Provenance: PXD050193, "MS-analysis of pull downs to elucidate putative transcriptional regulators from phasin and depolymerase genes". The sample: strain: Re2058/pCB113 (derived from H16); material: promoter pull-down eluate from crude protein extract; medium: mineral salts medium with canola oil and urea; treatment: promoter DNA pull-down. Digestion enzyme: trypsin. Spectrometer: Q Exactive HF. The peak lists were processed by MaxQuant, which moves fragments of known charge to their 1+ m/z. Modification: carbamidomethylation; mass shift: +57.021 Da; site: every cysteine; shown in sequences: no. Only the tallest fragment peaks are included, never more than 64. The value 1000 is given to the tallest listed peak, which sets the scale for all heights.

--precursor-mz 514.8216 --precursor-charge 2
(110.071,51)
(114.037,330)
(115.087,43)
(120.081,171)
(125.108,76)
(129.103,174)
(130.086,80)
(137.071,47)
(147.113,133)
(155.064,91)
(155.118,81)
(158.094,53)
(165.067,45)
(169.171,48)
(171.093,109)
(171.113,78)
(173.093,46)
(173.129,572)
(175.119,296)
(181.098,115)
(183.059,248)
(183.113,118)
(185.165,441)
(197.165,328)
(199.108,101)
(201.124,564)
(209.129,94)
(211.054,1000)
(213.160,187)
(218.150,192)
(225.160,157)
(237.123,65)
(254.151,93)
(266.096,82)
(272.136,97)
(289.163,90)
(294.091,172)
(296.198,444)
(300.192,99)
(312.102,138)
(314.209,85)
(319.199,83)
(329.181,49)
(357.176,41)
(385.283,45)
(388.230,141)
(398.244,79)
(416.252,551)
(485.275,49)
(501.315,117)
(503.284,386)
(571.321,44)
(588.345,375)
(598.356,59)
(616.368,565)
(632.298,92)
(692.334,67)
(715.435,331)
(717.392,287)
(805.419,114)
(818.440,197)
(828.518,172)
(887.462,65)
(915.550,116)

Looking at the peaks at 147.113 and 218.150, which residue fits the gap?
The step is 71.037; alanine (A) has residue mass 71.037 and matches it.

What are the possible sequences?
LSLVLSPTAK, probability 0.99

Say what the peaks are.
147.11 = y1 +K, 218.15 = y2 +A, 319.20 = y3 +T, 416.25 = y4 +P, 503.28 = y5 +S, 616.37 = y6 +L, 715.44 = y7 +V, 828.52 = y8 +L, 915.55 = y9 +S, 201.12 = b2 +LS, 314.21 = b3 +L, 129.10 = y1-H2O, 130.09 = y1-NH3, 398.24 = y4-H2O, 485.28 = y5-H2O, 598.36 = y6-H2O, 183.11 = b2-H2O, 296.20 = b3-H2O, 173.13 = a2, 300.19 = int. SLV, 357.18 = int. SPTA

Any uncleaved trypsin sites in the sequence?
Zero.

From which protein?
Putative TonB-dependent outer membrane receptor (PHG028, Q7WXT8), residues 482 to 491; number of other genes with the same peptide: 1.